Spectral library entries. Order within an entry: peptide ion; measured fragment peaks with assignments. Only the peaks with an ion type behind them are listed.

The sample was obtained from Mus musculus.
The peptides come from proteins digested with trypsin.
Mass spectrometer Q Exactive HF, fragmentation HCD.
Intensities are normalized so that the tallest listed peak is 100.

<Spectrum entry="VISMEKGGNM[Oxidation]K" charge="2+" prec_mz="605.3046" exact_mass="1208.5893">
<mz_array>84.082 86.097 129.103 130.087 147.113 185.165 213.161 294.150 300.193 467.227 499.229 522.241 586.338 650.331 715.373 779.377 910.411 933.449 997.448</mz_array>
<intensity_array>34 44 36 10 15 100 27 6 14 20 36 23 9 6 8 12 7 44 44</intensity_array>
<label>"Imm-K-NH3" "Imm-L/I" "y1-H2O" "y1-NH3" "y1" "a2" "b2" "y2" "b3" "y9-CH4SO^2" "y9^2" "y5" "y6-CH4SO" "y6" "y7-CH4SO" "y7" "y8" "y9-CH4SO" "y9"</label>
</Spectrum>
Confidence in the match: 0.99

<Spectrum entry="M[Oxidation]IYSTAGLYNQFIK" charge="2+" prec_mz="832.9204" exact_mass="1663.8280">
<mz_array>120.081 129.102 130.086 136.075 147.113 197.128 233.131 242.149 260.197 261.126 360.192 406.174 407.265 424.189 812.431 925.515 982.534 1053.577 1154.620 1241.654 1404.712</mz_array>
<intensity_array>28 41 16 44 26 13 100 8 8 45 13 6 8 36 18 6 46 25 20 38 36</intensity_array>
<label>"Imm-F" "y1-H2O" "y1-NH3" "Imm-Y" "y1" "b2-CH4SO" "a2" "internal AGL" "y2" "b2" "b3-CH4SO" "internal YNQ" "y3" "b3" "y6" "y7" "y8" "y9" "y10" "y11" "y12"</label>
</Spectrum>
Confidence in the match: 0.99